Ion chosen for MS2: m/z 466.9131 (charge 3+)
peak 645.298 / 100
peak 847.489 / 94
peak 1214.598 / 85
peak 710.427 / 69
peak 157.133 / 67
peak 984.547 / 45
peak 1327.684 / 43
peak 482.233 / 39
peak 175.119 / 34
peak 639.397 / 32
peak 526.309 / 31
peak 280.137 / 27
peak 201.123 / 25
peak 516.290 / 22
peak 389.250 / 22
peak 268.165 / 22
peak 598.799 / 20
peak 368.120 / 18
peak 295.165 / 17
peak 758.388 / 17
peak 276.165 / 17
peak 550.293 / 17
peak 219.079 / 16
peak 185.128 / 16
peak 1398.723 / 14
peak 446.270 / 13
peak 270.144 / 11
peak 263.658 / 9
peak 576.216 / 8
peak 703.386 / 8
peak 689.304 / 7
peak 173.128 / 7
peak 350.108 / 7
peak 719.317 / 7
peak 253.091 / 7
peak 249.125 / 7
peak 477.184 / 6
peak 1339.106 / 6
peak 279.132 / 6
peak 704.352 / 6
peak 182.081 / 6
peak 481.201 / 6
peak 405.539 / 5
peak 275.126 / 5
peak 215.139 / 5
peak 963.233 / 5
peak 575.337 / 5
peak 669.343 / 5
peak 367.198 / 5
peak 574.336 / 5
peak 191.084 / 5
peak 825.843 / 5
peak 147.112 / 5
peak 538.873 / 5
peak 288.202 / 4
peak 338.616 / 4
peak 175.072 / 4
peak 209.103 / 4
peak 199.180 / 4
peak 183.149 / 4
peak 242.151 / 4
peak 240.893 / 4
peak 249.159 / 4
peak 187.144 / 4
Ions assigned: 175.119 = y1 | 276.165 = y2 | 389.250 = y3 | 526.309 = y4 | 263.658 = y4++ | 639.397 = y5 | 710.427 = y6 | 847.489 = y7 | 984.547 = y8 | 550.293 = y9++ | 367.198 = y9+++ | 1214.598 = y10 | 405.539 = y10+++ | 1327.684 = y11 | 185.128 = b2 | 689.304 = b6 | 598.799 = y10-H2O++ | 157.133 = a2 | 1398.723 = precursor | 187.144 = internal-LT-CO | 209.103 = internal-HA | 215.139 = internal-LT | 253.091 = internal-DH | 275.126 = internal-HH | 368.120 = internal-DDH | 481.201 = internal-LDDH
Candidates:
1. ALDDHHALHLTR	0.99
Chemical formula: C60H95N21O18 | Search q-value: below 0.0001 | Protein match: Methylcrotonoyl-CoA carboxylase beta chain, mitochondrial (MCCC2, Q9HCC0) | Position in protein: 277-288 | Taxon: Homo sapiens | Measured neutral mass: 1397.717 Da

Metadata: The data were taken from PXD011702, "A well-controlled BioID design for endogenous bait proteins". The sample originates from Homo sapiens. The sample: strain: HCT116; material: cells; treatment: doxorubicin and biotin; dose: doxorubicin 1 µM; biotin 50 µM; time: 24 h; medium: McCoy's 5A with dialyzed FBS; extract: streptavidin enrichment of biotinylated proteins. Digestion was done with trypsin. Measured on Q Exactive. These are deconvoluted peaks, so an ion of higher charge, the precursor included, can appear at its 1+ m/z.